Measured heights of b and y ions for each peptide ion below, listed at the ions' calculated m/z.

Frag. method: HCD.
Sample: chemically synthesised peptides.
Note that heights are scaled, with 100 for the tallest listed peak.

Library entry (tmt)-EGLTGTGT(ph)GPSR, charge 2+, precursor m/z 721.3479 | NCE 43
175.119 55 <y1>, 359.213 55 <b1>, 416.225 100 <y4>, 529.318 47 <b3>, 630.366 30 <b4>
687.387 32 <b5>, 788.435 18 <b6>, 845.457 10 <b7>

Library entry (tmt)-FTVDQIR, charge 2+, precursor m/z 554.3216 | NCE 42
175.119 89 <y1>, 288.203 8 <y2>, 377.239 24 <b1>, 416.262 89 <y3>, 478.286 43 <b2>
577.355 27 <b3>, 630.357 5 <y5>, 692.382 100 <b4>, 731.405 19 <y6>, 820.440 22 <b5>

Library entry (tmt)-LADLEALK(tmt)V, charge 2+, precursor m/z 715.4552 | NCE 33
343.254 48 <b1>, 414.291 25 <b2>, 475.344 29 <y2>, 529.318 100 <b3>, 588.428 18 <y3>
642.402 17 <b4>, 656.916 71 <b8²⁺>, 659.465 33 <y4>, 771.445 31 <b5>, 788.508 16 <y5>
842.482 16 <b6>, 901.592 44 <y6>, 955.566 14 <b7>, 1016.619 13 <y7>, 1087.656 25 <y8>

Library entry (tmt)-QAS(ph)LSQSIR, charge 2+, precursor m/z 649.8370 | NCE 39
175.119 100 <y1>, 288.203 15 <y2>, 358.229 72 <b1>, 375.235 16 <y3>, 429.266 27 <b2>
503.294 9 <y4>, 590.326 20 <y5>, 703.410 24 <y6>

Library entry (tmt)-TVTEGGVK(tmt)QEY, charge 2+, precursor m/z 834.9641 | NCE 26
430.286 20 <b2>, 615.877 20 <b8²⁺>, 660.377 40 <b4>, 679.906 40 <b9²⁺>, 744.427 100 <b10²⁺>
1009.552 40 <y7>, 1239.642 40 <y9>, 1338.710 20 <y10>

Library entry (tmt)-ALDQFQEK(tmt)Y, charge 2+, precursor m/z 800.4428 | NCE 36
301.207 42 <b1>, 414.291 19 <b2>, 529.318 100 <b3>, 539.339 35 <y2>, 657.377 36 <b4>
668.382 23 <y3>, 709.906 13 <b8²⁺>, 796.440 22 <y4>, 804.445 24 <b5>, 932.504 25 <b6>
943.509 21 <y5>, 1061.547 23 <b7>, 1071.567 27 <y6>, 1186.594 15 <y7>, 1299.678 12 <y8>

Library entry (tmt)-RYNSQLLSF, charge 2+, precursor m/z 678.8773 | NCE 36
166.086 17 <y1>, 253.118 25 <y2>, 366.202 1 <y3>, 375.708 8 <b4²⁺>, 386.271 3 <b1>
439.738 100 <b5²⁺>, 496.280 87 <b6²⁺>, 549.335 1 <b2>, 552.822 46 <b7²⁺>, 596.338 22 <b8²⁺>
663.378 3 <b3>, 750.410 7 <b4>, 878.468 44 <b5>, 991.552 40 <b6>, 1104.636 10 <b7>
1191.668 3 <b8>

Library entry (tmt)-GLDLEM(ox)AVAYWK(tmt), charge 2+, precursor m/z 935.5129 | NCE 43
287.192 25 <b1>, 376.276 43 <y1>, 400.276 15 <b2>, 515.303 100 <b3>, 562.355 33 <y2>
628.387 21 <b4>, 725.418 18 <y3>, 757.429 32 <b5>, 796.456 17 <y4>, 895.524 5 <y5>
904.465 3 <b6>, 966.561 6 <y6>, 975.502 3 <b7>, 1074.570 2 <b8>, 1145.607 1 <b9>

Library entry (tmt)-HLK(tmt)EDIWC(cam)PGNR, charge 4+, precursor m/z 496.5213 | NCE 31
175.119 5 <y1>, 222.122 13 <y4²⁺>, 279.862 1 <b3³⁺>, 289.162 1 <y2>, 302.137 3 <y5²⁺>
322.876 2 <b4³⁺>, 346.183 9 <y3>, 361.218 34 <b5³⁺>, 367.229 4 <b1>, 398.913 5 <b6³⁺>
419.289 4 <b3²⁺>, 443.236 100 <y4>, 460.940 9 <b7³⁺>, 483.810 4 <b4²⁺>, 514.283 15 <b8³⁺>
541.324 86 <b5²⁺>, 597.866 69 <b6²⁺>, 603.267 23 <y5>, 690.906 25 <b7²⁺>, 770.921 3 <b8²⁺>
789.346 7 <y6>

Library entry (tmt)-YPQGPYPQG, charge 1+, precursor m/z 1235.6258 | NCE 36
204.098 7 <y2>, 301.151 100 <y3>, 393.234 88 <b1>, 464.214 7 <y4>, 490.286 11 <b2>
561.267 4 <y5>, 618.345 26 <b3>, 675.366 23 <b4>, 772.419 4 <b5>, 843.400 11 <y8>
935.482 8 <b6>

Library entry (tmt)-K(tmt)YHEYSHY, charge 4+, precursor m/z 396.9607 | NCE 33
182.081 29 <y1>, 285.121 2 <y4²⁺>, 294.218 36 <b1²⁺>, 296.522 11 <b3³⁺>, 319.140 27 <y2>
339.536 17 <b4³⁺>, 375.749 100 <b2²⁺>, 393.890 4 <b5³⁺>, 406.172 24 <y3>, 418.172 2 <y6²⁺>
422.901 8 <b6³⁺>, 444.279 84 <b3²⁺>, 468.587 2 <b7³⁺>, 508.800 54 <b4²⁺>, 569.235 13 <y4>
587.428 4 <b1>, 590.332 31 <b5²⁺>, 633.848 24 <b6²⁺>, 698.278 6 <y5>, 750.491 3 <b2>

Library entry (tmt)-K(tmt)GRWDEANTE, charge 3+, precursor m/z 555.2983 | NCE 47
148.060 100 <y1>, 249.108 34 <y2>, 294.218 9 <b1²⁺>, 322.728 9 <b2²⁺>, 400.779 20 <b3²⁺>
493.819 12 <b4²⁺>, 551.332 92 <b5²⁺>, 587.428 8 <b1>, 615.853 29 <b6²⁺>, 644.450 3 <b2>
651.372 6 <b7²⁺>, 708.393 6 <b8²⁺>

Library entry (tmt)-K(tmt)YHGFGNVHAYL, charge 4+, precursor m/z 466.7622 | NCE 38
132.102 4 <y1>, 294.218 8 <b1²⁺>, 295.165 5 <y2>, 296.522 8 <b3³⁺>, 315.529 4 <b4³⁺>
364.552 3 <b5³⁺>, 375.749 22 <b2²⁺>, 383.559 7 <b6³⁺>, 421.573 25 <b7³⁺>, 444.279 15 <b3²⁺>
454.596 5 <b8³⁺>, 472.790 19 <b4²⁺>, 500.282 1 <b9³⁺>, 503.261 2 <y4>, 546.324 5 <b5²⁺>
574.834 13 <b6²⁺>, 587.428 2 <b1>, 631.856 100 <b7²⁺>, 681.390 21 <b8²⁺>, 750.491 1 <b2>

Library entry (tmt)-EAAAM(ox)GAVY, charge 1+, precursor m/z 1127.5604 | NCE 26
359.213 14 <b1>, 430.250 18 <b2>, 501.287 35 <b3>, 572.324 46 <b4>, 719.360 29 <b5>
769.355 2 <y8>, 776.381 16 <b6>, 847.418 69 <b7>, 946.487 100 <b8>